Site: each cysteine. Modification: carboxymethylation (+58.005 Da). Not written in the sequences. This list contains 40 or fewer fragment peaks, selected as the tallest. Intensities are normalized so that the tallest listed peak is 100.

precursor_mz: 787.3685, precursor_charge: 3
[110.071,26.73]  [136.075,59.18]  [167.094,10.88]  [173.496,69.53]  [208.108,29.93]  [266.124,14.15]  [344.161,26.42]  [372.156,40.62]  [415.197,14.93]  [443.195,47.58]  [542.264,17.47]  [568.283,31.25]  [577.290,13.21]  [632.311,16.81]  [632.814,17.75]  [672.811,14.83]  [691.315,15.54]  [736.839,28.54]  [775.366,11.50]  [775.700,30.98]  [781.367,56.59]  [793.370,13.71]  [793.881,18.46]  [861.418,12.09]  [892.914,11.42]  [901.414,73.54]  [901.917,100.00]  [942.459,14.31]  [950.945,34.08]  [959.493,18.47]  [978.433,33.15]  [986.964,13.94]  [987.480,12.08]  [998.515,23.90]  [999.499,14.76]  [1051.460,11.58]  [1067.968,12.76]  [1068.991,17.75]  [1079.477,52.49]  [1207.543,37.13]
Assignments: 691.315 y6 | 978.433 y9 | 1079.477 y10 | 1207.543 y11 | 672.811 y12^2 | 736.839 y14^2 | 793.370 y15^2 | 901.414 y17^2 | 950.945 y18^2 | 775.366 b7 | 959.493 b9 | 577.290 b11^2 | 892.914 b17^2 | 208.108 b2-H2O | 372.156 b3-NH3 | 443.195 b4-NH3 | 542.264 b5-NH3 | 942.459 b9-NH3 | 998.515 b10-H2O | 999.499 b10-NH3 | 568.283 b11-H2O^2 | 632.311 b12-H2O^2 | 632.814 b12-NH3^2 | 781.367 p-H2O^3 | 266.124 int(HQ) | 110.071 H immonium | 136.075 Y immonium | 901.917 y17^2 isotope
Ranked matches:
#1 QPYAVSELAGHQTSAES[Formyl]WGTGR, probability 0.75
#2 QPYAVSELAGHQTSAESWGT[Formyl]GR, probability 0.10
Too few site-determining ions to place the modification firmly.
Observed mass: 2359.084 Da

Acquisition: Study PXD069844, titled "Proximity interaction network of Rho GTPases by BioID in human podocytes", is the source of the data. The sample analysed here came from Homo sapiens. Recorded for this sample: material: immortalized podocytes, streptavidin pulldown. Protein cleavage by trypsin. Note that the instrument was Orbitrap Fusion.